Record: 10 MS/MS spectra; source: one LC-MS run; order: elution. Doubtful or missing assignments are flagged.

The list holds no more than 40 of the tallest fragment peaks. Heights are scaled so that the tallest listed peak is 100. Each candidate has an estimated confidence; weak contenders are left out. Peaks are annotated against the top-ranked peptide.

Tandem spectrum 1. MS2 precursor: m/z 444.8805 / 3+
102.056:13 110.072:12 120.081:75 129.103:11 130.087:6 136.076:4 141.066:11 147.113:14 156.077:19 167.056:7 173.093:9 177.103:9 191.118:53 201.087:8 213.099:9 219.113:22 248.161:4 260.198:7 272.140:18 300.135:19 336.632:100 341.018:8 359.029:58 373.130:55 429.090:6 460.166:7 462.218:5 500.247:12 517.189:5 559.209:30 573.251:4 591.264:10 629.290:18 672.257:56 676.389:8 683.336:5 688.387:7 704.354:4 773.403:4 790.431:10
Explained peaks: b5 = 629.290; y1 = 147.113; immonium E = 102.056; b4 = 500.247; y1-H2O = 129.103; y5 = 591.264; y1-NH3 = 130.087; y4 = 462.218; y6 = 704.354; y5-H2O = 573.251
Proposed sequence: RLDN[Deamidated]ELEDAEK
Probability: 85%
Also possible: other 15%
Share of listed intensity explained: 13%; Taxon: Gallus gallus; Stretches of unproven order: R1-N4, D8-E10

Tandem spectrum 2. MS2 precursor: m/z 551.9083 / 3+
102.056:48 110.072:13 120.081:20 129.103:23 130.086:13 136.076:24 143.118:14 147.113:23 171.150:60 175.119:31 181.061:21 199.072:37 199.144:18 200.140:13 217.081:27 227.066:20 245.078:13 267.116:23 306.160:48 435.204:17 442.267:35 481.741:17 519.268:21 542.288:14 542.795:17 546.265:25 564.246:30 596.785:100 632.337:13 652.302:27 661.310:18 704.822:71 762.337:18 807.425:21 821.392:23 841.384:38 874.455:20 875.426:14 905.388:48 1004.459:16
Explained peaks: y9++ = 596.785; y11++ = 704.822; y2 = 306.160; a1 = 102.056; y1 = 175.119; y4 = 564.246; a2 = 217.081; y10-H2O++ = 652.302; y8++ = 546.265; b2-H2O = 227.066; y10++ = 661.310; y12++ = 762.337; y3 = 435.204; y7++ = 481.741; b2 = 245.078
Proposed sequence: EDSETERELEEMR at M+1
Probability: 99%
Also possible: nothing close
Share of listed intensity explained: 47%; Taxon: Gallus gallus; Stretches of unproven order: R7-L9

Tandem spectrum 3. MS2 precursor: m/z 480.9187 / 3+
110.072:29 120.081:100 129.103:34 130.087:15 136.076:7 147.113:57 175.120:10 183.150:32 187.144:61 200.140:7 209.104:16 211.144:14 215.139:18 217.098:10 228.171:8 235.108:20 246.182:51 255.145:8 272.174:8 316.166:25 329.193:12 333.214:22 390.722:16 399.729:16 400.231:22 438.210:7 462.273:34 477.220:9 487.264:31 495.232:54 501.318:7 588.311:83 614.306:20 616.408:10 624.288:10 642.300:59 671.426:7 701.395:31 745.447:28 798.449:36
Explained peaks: immonium F = 120.081; y6 = 588.311; int LT-CO = 187.144; b7 = 642.300; b6 = 495.232; y8 = 798.449; int PL-CO = 183.150; y7 = 701.395; y5 = 487.264; immonium H = 110.072; y4 = 400.231; a7 = 614.306; int LT = 215.139; y8++ = 399.729; b2 = 209.104; y8-H2O++ = 390.722; int PL = 211.144; y3 = 329.193; b7-H2O = 624.288; y1 = 175.120; b6-H2O = 477.220; y2 = 272.174; y2-NH3 = 255.145; b5 = 438.210
Proposed sequence: HASAAGFPLTSAGPR at M+1
Probability: 99%
Also possible: nothing close
Share of listed intensity explained: 67%; Stretches of unproven order: H1-A2, S3-A5

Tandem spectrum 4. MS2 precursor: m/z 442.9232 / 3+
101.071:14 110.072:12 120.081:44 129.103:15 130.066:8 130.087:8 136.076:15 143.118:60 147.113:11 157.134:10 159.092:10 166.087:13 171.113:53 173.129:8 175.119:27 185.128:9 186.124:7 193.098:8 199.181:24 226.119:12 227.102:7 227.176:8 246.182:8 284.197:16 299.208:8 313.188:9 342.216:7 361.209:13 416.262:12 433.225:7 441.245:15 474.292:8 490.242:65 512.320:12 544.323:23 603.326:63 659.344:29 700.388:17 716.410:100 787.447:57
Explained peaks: y6 = 659.344; y1 = 175.119; y5 = 544.323; b4 = 441.245; immonium Q = 101.071; y3 = 416.262; a2 = 157.134; b3 = 313.188; b2 = 185.128
Proposed sequence: IAQQILDGALQR at M+1
Probability: 99%
Also possible: nothing close
Share of listed intensity explained: 17%; Taxon: Gallus gallus; Stretches of unproven order: I1-A2, G8-A9, L10-Q11

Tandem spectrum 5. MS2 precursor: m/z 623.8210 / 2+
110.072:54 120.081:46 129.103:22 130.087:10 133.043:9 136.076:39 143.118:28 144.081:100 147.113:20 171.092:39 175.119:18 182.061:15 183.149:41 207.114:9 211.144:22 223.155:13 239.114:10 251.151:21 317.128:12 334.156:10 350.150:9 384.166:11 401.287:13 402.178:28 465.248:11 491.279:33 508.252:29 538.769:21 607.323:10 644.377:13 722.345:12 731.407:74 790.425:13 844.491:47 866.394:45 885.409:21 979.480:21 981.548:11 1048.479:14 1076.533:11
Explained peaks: y6 = 866.394; immonium Y = 136.076; a2 = 143.118; y1-H2O = 129.103; y7 = 979.480; y8++ = 538.769; y1 = 147.113; y8 = 1076.533; y1-NH3 = 130.087
Proposed sequence: GIPLYETYYK
Probability: 90%
Also possible: nothing close
Share of listed intensity explained: 22%; Taxon: Gallus gallus; Cleavage: one end was not made by the enzyme; Stretches of unproven order: G1-I2, Y5-Y9

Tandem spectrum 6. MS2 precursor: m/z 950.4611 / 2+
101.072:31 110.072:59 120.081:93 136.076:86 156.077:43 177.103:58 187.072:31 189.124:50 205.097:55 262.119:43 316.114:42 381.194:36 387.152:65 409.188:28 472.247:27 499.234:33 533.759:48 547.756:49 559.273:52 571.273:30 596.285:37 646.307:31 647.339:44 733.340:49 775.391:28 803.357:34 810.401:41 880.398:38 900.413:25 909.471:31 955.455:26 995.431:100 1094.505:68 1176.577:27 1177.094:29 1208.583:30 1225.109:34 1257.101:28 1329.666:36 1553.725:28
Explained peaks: immonium F = 120.081; b4 = 387.152; immonium H = 110.072; y2 = 189.124; b3 = 316.114; y13 = 1329.666; b2 = 187.072; immonium Q = 101.072; b6 = 571.273; b15 = 1553.725
Proposed sequence: DAEALASAQQHFNAVSAGL
Probability: 85%
Also possible: other 15%
Share of listed intensity explained: 27%; Taxon: Gallus gallus; Cleavage: one end was not made by the enzyme; Stretches of unproven order: D1-A2, L5-A6, S7-V15, S16-A17, G18-L19

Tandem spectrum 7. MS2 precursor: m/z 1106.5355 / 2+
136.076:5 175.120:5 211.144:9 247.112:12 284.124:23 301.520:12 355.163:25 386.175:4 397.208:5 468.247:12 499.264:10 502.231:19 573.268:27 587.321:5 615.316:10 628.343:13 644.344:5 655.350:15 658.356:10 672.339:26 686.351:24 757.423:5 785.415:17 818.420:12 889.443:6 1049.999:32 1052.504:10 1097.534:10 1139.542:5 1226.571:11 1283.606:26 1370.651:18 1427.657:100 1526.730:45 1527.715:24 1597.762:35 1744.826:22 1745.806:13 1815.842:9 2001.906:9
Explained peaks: y15 = 1427.657; y16 = 1526.730; y17 = 1597.762; y22++ = 1049.999; int PGEAFA = 573.268; y13 = 1283.606; int PGEA = 355.163; b7 = 686.351; int PGE = 284.124; y18 = 1744.826; int PGEAF = 502.231; y14 = 1370.651; b8 = 785.415; y7 = 655.350; b5 = 468.247; y8 = 818.420; y12 = 1226.571; y10 = 1052.504; p-H2O++ = 1097.534; b6 = 615.316; a7 = 658.356; y5 = 499.264; y21 = 2001.906; y19 = 1815.842; b2 = 211.144; y9 = 889.443; a6 = 587.321; b4 = 397.208; y11 = 1139.542; immonium Y = 136.076; y1 = 175.120; a8 = 757.423; y4 = 386.175
Proposed sequence: IPGEAFAVGSGSSYAYGVLD[Dehydrated]GGR
Probability: 85%
Also possible: other 15%
Share of listed intensity explained: 85%; Taxon: Gallus gallus; Stretches of unproven order: G3-E4, G17-V18, D20-G22

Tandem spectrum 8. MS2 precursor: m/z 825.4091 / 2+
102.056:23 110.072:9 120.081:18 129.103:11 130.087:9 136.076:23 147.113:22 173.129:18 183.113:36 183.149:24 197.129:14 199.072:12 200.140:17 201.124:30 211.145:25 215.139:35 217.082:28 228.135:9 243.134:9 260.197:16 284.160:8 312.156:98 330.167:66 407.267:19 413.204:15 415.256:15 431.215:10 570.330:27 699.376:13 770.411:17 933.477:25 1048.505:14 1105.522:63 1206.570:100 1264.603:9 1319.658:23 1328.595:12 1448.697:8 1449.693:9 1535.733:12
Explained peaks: y10 = 1206.570; b3-H2O = 312.156; b3 = 330.167; y9 = 1105.522; b2-H2O = 183.113; int IT = 215.139; b2 = 201.124; int SE = 217.082; y4 = 570.330; y7 = 933.477; y11 = 1319.658; immonium E = 102.056; immonium Y = 136.076; y1 = 147.113; y3 = 407.267; a2 = 173.129; immonium F = 120.081; y6 = 770.411; y2 = 260.197; int IT-H2O = 197.129; y8 = 1048.505; y5 = 699.376; y13 = 1535.733; int SE-H2O = 199.072; y1-H2O = 129.103; int SEIT = 431.215; int EI = 243.134; y1-NH3 = 130.087; y12 13C = 1449.693; y12 = 1448.697
Proposed sequence: ISEITGDYAEYFLK at M+1
Probability: 99%
Also possible: nothing close
Share of listed intensity explained: 85%; Stretches of unproven order: none

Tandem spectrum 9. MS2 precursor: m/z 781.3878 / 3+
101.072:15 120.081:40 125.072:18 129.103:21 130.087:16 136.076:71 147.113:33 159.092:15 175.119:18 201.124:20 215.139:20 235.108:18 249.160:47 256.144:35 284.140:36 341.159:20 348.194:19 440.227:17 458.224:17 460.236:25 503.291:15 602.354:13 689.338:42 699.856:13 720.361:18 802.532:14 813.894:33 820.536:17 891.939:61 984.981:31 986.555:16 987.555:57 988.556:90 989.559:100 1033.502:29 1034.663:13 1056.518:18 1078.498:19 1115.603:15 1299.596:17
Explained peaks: immonium Y = 136.076; y15++ = 891.939; a2 = 249.160; y17+++ = 689.338; immonium F = 120.081; y1 = 147.113; y13++ = 813.894; y16++ = 984.981; y17++ = 1033.502; y1-H2O = 129.103; y8 = 1056.518; int PWGV = 440.227; y10 = 1299.596; y1-NH3 = 130.087; immonium W = 159.092
Proposed sequence: LYPWGVVEVENPEH[Carbamidomethyl]NDFLK
Probability: 30%
Also possible: LYPWGVVEVENPE[Carbamidomethyl]HNDFLK 5%; other 65%

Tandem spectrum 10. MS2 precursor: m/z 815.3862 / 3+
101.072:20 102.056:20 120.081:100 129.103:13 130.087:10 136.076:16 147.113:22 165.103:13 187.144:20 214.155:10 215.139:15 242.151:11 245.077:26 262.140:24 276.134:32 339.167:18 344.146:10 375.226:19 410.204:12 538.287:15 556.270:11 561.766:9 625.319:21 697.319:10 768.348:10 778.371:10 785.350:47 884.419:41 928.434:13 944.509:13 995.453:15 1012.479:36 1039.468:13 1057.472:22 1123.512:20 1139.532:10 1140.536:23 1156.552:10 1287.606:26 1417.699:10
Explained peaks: immonium F = 120.081; y6 = 785.350; y7 = 884.419; y8 = 1012.479; int FQ = 276.134; int DE = 245.077; y10 = 1287.606; y2 = 262.140; y9 = 1140.536; y1 = 147.113; b10 = 1057.472; y5 = 625.319; a1 = 101.072; y9-NH3 = 1123.512; immonium E = 102.056; y3 = 375.226; b3-NH3 = 339.167; immonium Y = 136.076; y8-NH3 = 995.453; y4 = 538.287; y1-H2O = 129.103; b10-H2O = 1039.468; b9 = 928.434; b4-NH3 = 410.204; b5 = 556.270; b2 = 242.151; a2 = 214.155; b11 = 1156.552; b7-NH3 = 697.319; b11-NH3 = 1139.532; int VDE = 344.146; y1-NH3 = 130.087; y9-H2O++ = 561.766
Proposed sequence: QLNAEGTVDEVFQQVC[Carbamidomethyl]SYLDK at M+1
Probability: 99%
Also possible: nothing close
Share of listed intensity explained: 88%; Taxon: Gallus gallus; Stretches of unproven order: Q1-L2, N3-E5, G6-D9

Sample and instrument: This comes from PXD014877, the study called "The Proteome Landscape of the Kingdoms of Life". A survey of the proteomes of about 100 taxonomically diverse organisms from all kingdoms of life (bacteria, archaea, protists, fungi, plants, animals), measured with one standardized workflow using a microstructured chromatography column. Eukaryotic digests were split into 8 high-pH reversed-phase fractions, while prokaryotes were measured as single runs. The data are used to compare proteome composition across species and to train peptide property prediction. Recorded for this sample: organism: Gallus gallus; fraction: high-pH fraction 7. Proteins were digested with trypsin. Run on Q Exactive, fragmented with HCD.